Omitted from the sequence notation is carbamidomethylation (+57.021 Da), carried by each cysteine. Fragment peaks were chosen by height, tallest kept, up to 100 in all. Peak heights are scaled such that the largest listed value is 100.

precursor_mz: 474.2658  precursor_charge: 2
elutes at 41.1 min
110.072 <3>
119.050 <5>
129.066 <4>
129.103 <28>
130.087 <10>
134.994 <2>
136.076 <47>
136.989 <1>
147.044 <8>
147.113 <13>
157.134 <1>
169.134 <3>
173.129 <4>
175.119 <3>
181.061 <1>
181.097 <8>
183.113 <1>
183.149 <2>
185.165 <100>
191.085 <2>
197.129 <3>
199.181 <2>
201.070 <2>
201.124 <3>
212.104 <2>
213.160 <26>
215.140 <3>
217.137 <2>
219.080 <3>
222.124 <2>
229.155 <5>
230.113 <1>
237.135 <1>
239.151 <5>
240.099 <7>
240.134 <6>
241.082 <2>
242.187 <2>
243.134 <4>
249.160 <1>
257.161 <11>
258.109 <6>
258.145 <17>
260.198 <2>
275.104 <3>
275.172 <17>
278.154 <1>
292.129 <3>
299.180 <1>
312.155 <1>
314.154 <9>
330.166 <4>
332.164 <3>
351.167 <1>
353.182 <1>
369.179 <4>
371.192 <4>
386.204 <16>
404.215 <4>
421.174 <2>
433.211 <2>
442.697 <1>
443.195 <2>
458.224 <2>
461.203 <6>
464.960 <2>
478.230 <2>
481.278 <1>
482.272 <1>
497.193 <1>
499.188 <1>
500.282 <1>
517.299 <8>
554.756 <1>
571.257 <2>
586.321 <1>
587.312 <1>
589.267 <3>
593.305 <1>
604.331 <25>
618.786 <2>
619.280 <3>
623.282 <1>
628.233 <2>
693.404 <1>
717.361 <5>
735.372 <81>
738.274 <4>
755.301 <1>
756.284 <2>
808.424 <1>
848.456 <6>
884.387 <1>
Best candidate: VIMSLQ(+0.98)QK
Assignment confidence: 0.99
Molecular formula: C41H74N10O13S; Calculated monoisotopic mass: 946.5158 Da; Explained intensity: 68%; Species: Homo sapiens; Observed mass: 946.517 Da; Order not fixed by the main ion series: none
Fragment assignments: y1-H2O = 129.103 | y1-NH3 = 130.087 | y1 = 147.113 | int(SL-CO) = 173.129 | int(SL-H2O) = 183.113 | a2 = 185.165 | int(MS-CO) = 191.085 | int(MS-H2O) = 201.070 | int(SL) = 201.124 | b2 = 213.160 | int(LQ(+0.98)-CO) = 215.140 | int(MS) = 219.080 | int(Q(+0.98)Q-CO) = 230.113 | int(LQ(+0.98)) = 243.134 | y2-H2O = 257.161 | int(Q(+0.98)Q) = 258.109 | y2-NH3 = 258.145 | y2 = 275.172 | int(SLQ(+0.98)-H2O) = 312.155 | int(IMS-H2O) = 314.154 | int(SLQ(+0.98)) = 330.166 | int(IMS) = 332.164 | int(LQ(+0.98)Q) = 371.192 | y3-H2O = 386.204 | y3 = 404.215 | int(SLQ(+0.98)Q) = 458.224 | y4 = 517.299 | y5-H2O = 586.321 | y5 = 604.331 | y6-H2O = 717.361 | y6 = 735.372 | y7 = 848.456

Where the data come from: Taxonomy: Homo sapiens. Digestion enzyme: trypsin. Fragmentation = HCD.